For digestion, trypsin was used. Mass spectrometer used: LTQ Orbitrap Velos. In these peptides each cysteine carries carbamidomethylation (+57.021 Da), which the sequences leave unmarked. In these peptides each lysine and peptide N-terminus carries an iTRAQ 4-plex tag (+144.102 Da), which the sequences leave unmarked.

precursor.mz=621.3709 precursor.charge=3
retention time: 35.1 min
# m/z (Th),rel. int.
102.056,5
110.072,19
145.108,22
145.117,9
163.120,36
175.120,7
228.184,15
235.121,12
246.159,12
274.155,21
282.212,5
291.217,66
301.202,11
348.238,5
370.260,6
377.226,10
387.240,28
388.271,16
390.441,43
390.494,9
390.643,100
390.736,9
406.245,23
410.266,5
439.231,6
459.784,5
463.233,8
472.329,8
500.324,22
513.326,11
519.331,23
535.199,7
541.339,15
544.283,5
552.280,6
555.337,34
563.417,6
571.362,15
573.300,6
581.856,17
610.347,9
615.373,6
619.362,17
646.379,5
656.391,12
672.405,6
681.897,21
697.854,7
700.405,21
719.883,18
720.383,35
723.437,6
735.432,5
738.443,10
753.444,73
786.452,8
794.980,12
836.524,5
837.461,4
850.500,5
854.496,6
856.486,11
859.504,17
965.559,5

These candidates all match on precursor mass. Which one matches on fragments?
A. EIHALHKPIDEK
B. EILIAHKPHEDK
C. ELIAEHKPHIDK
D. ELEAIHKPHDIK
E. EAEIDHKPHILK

C = ELIAEHKPHIDK.

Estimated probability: 0.90
Matched peaks: 102.056 [imm. E], 110.072 [imm. H], 235.121 [PH internal], 246.159 [a1], 274.155 [b1], 291.217 [y1], 370.260 [KP internal], 377.226 [y5++], 387.240 [b2], 406.245 [y2], 410.266 [HK internal], 463.233 [PHID internal], 472.329 [a3], 500.324 [b3], 513.326 [y6++], 519.331 [y3], 555.337 [b7++], 571.362 [b4], 581.856 [y7++], 610.347 [AEHK internal], 615.373 [precursor-H2O+++], 646.379 [y8++], 656.391 [y4], 681.897 [y9++], 700.405 [b5], 735.432 [y5-H2O], 738.443 [y10++], 753.444 [y5], 786.452 [b11++], 794.980 [y11++], 837.461 [b6]